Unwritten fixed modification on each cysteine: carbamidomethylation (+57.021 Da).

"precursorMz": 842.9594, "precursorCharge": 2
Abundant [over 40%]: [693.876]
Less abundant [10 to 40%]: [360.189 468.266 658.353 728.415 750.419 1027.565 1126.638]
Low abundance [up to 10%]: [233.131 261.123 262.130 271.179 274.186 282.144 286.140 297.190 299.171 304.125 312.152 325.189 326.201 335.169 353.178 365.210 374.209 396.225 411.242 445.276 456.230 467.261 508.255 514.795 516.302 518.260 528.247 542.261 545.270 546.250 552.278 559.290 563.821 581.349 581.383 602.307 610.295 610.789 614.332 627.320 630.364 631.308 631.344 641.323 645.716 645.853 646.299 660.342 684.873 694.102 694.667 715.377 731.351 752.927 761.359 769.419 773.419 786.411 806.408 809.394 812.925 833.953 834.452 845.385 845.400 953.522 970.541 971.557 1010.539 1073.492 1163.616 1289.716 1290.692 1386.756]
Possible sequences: {"ANIPYVGELFLGHVR": "99%"}
Modified residues: none | Precursor mass error: -3.2 ppm | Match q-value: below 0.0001 | Measured neutral mass: 1683.904 Da | Residues whose order the peaks leave open: A1-N2, E8-L9, V14-R15
Peak identities: 261.12 int(PY), 271.18 a3, 274.19 y2, 282.14 b3-NH3, 286.14 int(VGE), 299.17 b3, 360.19 int(PYV), 374.21 int(IPY), 396.23 b4, 411.24 y3, 468.27 y4, 542.26 b5-NH3, 546.25 int(PYVGE), 559.29 b5, 563.82 y10^2, 581.35 y5, 641.32 b6-NH3, 658.35 b6, 684.87 y12-H2O^2, 693.88 y12^2, 715.38 b7, 728.42 y6, 750.42 y13^2, 833.95 parent-H2O^2, 834.45 parent-NH3^2, 953.52 y8-NH3, 970.54 y8, 1010.54 y9-NH3, 1027.57 y9, 1126.64 y10, 1289.72 y11, 1386.76 y12

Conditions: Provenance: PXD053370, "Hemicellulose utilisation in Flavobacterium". Species sampled: Flavobacterium sp. F52. The sample: strain: DSM2064 (UW101); material: whole cells; medium: minimal A medium with glucose. The proteins had been digested by trypsin. Data were collected on Orbitrap Fusion.